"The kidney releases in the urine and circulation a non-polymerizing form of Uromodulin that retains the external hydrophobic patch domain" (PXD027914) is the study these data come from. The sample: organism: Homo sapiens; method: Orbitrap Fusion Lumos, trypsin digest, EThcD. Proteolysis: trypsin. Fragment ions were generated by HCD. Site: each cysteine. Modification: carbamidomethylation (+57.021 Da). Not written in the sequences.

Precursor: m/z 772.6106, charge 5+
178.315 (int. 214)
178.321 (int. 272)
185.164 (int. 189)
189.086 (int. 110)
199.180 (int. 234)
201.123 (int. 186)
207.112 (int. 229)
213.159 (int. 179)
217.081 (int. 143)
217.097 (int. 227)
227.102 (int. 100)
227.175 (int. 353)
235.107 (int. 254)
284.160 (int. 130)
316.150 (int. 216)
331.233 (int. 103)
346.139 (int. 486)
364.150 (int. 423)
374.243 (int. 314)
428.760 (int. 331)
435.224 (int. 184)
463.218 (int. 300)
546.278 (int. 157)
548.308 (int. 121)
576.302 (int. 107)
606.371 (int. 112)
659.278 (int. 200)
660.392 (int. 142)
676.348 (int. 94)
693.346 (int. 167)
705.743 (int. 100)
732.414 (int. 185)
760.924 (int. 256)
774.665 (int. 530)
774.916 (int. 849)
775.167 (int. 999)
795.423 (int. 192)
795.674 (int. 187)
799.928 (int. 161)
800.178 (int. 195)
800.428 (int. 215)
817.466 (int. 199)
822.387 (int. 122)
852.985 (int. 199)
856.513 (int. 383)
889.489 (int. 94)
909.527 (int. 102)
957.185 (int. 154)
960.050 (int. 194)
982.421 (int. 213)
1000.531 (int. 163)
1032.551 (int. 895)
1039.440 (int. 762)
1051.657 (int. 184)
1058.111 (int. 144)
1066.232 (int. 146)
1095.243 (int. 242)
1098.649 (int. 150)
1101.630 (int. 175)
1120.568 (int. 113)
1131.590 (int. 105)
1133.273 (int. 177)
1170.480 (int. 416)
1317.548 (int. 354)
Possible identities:
1. FSEVLSTPEYDNFKSPVTLALGHDIGGKPVITDLAK 0.99
Formula: C176H276N42O55; Calculated mass: 3858.0091 Da; Mass error: +1.9 ppm; Bonds covered: 20 of 35; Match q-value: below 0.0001; Neutral mass: 3858.017 Da; Order not fixed by the main ion series: F1-S2, P8-E9, Y10-K14, P16-V17, H23-D24, G26-K28, P29-V30, I31-D33, L34-K36
Peak assignments: 1032.551: y29(3+), 346.139: b3-H2O, 364.150: b3, 856.513: y8, 428.760: y8(2+), 463.218: b4, 760.924: y15(2+), 235.107: b2, 1095.243: y31(3+), 207.112: a2, 217.097: b2-H2O, 316.150: internal SEV, 817.466: y16(2+), 852.985: y17(2+), 960.050: y19(2+), 185.164: internal VL-CO, 201.123: y2-NH3, 732.414: y14(2+), 435.224: a4, 213.159: internal VL, 1101.630: y22(2+), 957.185: y27(3+), 1098.649: y11, 1066.232: y30(3+), 1058.111: y21(2+), 217.081: internal SE, 660.392: y6, 284.160: internal SPV, 548.308: a5, 606.371: y12(2+), 189.086: internal ST, 576.302: b5, 331.233: y3, 909.527: y18(2+), 227.102: internal PE, 705.743: y21(3+)